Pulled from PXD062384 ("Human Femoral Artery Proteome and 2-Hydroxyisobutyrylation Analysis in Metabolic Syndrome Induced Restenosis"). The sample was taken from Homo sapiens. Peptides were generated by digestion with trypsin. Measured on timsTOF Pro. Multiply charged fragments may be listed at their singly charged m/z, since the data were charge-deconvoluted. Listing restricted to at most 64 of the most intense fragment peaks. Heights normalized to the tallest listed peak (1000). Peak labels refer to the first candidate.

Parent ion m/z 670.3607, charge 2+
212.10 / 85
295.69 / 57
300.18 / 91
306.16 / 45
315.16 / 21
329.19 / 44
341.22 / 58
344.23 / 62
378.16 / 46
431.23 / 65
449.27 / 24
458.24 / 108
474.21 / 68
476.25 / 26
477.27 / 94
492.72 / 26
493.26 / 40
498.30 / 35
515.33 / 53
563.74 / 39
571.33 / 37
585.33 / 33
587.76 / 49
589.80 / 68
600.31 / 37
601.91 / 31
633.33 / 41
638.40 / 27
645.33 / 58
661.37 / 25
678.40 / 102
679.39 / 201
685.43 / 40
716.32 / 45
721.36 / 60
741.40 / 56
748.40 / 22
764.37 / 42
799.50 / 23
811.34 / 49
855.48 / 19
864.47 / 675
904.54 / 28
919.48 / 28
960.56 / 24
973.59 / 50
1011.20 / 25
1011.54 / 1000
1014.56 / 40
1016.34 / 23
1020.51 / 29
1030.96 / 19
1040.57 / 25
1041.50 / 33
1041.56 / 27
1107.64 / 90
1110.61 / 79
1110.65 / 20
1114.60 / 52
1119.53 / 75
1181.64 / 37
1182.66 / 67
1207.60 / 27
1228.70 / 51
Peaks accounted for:
  515.33 y4
  678.40 y5 +Y
  864.47 y6 +W
  1011.54 y7 +F
  1110.61 y8 +V
  1181.64 y9 +A
  329.19 b4
  476.25 b5 +F
  498.30 y4-NH3
  661.37 y5-NH3
  633.33 y10-NH3++
  212.10 b3-H2O
  458.24 b5-H2O
  341.22 NLL internal
Proposed peptide: GTAVFWYNLLR
Probability correct: 0.99
Other contenders: none
Modifications: none | Elemental formula: C65H94N16O15 | Monoisotopic mass: 1338.7085 Da | Precursor mass error: -1.2 ppm | Explained intensity: 51% | Bonds covered: 6 of 10 | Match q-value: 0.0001 | Protein: Prolyl 4-hydroxylase subunit alpha-2 (P4HA2, O15460) | Species: Homo sapiens | Observed mass: 1338.707 Da | Residues the ladder does not order: G1-T2, N8-R11